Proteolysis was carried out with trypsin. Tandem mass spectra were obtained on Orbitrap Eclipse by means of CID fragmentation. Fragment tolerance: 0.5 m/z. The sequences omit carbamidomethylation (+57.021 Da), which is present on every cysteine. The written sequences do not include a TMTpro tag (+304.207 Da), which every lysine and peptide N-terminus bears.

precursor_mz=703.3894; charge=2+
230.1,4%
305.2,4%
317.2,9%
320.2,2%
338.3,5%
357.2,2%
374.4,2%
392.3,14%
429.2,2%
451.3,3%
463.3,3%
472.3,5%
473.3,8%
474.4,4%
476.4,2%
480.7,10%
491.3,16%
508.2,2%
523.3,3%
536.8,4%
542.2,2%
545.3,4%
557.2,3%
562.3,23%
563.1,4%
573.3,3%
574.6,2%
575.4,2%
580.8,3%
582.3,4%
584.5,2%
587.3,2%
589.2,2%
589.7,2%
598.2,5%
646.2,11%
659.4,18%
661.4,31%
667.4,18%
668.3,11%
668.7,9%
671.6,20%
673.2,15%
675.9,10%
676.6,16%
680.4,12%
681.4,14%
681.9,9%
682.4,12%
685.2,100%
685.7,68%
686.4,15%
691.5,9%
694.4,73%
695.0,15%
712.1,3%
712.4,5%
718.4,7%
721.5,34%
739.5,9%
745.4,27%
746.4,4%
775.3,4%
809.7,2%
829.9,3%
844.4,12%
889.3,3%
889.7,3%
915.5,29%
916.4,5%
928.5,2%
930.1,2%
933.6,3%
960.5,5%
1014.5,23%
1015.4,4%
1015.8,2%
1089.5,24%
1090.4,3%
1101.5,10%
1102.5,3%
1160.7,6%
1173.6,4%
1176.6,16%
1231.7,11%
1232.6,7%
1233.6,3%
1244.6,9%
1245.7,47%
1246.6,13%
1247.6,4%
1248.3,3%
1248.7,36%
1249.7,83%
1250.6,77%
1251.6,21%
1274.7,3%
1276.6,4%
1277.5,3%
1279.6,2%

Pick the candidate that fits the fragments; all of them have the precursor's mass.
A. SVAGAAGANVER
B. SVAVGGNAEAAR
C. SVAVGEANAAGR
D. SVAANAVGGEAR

Pick B, SVAVGGNAEAAR.

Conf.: 99%
Ion assignments: 317.2 y3; 392.3 b1; 429.2 y4-NH3; 463.3 a2; 473.3 b2-H2O; 474.4 b2-H2O 13C; 491.3 b2; 562.3 b3; 661.4 b4; 694.4 precursor-H2O(2+); 718.4 b5; 745.4 y8; 746.4 y8 13C; 844.4 y9; 915.5 y10; 916.4 y10 13C; 960.5 b8; 1014.5 y11; 1015.4 y11 13C; 1089.5 b9; 1090.4 b9 13C; 1160.7 b10; 1231.7 b11; 1232.6 b11 13C